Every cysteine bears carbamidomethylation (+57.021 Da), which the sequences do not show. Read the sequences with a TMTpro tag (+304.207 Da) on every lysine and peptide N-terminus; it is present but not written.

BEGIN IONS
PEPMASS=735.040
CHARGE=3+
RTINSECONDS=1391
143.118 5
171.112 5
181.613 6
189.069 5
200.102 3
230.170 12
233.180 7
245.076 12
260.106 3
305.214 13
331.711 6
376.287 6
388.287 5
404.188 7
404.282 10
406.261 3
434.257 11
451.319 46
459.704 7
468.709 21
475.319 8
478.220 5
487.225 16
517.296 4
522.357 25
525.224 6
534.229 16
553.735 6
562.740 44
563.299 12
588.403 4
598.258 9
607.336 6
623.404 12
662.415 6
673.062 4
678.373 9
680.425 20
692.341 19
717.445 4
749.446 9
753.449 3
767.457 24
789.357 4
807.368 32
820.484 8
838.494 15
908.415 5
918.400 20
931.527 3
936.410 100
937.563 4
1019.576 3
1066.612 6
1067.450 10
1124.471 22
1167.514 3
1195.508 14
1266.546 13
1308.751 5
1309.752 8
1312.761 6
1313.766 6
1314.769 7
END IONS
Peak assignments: 451.319 [y1 +K], 522.357 [y2 +A], 623.404 [y3 +T], 680.425 [y4 +G], 767.457 [y5 +S], 838.494 [y6 +A], 937.563 [y7 +V], 434.257 [b1 +E], 563.299 [b2 +E], 692.341 [b3 +E], 807.368 [b4 +D], 936.410 [b5 +E], 1067.450 [b6 +M], 1124.471 [b7 +G], 1195.508 [b8 +A], 1266.546 [b9 +A], 662.415 [y4-H2O], 331.711 [y4-H2O++], 749.446 [y5-H2O], 820.484 [y6-H2O], 789.357 [b4-H2O], 918.400 [b5-H2O], 406.261 [a1], 908.415 [a5], 1167.514 [a8], 143.118 [int. AV-CO], 171.112 [int. AV], 189.069 [int. MG], 200.102 [int. GAA], 245.076 [int. ED], 260.106 [int. MGA], 305.214 [intact tag]
Proposed sequence: EEEDEMGAAVASGTAK - 99%
Mods: only the fixed ones
Formula: C79[13C]14H153N19[15N]4O35S
Calculated monoisotopic mass: 2202.0971 Da
Intensity explained: 65%
Organism: Homo sapiens
Neutral mass: 2202.098 Da
Residues the ladder does not order: none

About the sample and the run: Species: Homo sapiens. Recorded for this sample: material: Merkel cell carcinoma cells. Proteins were proteolysed with trypsin. Instrument: Orbitrap Eclipse; fragmentation: HCD.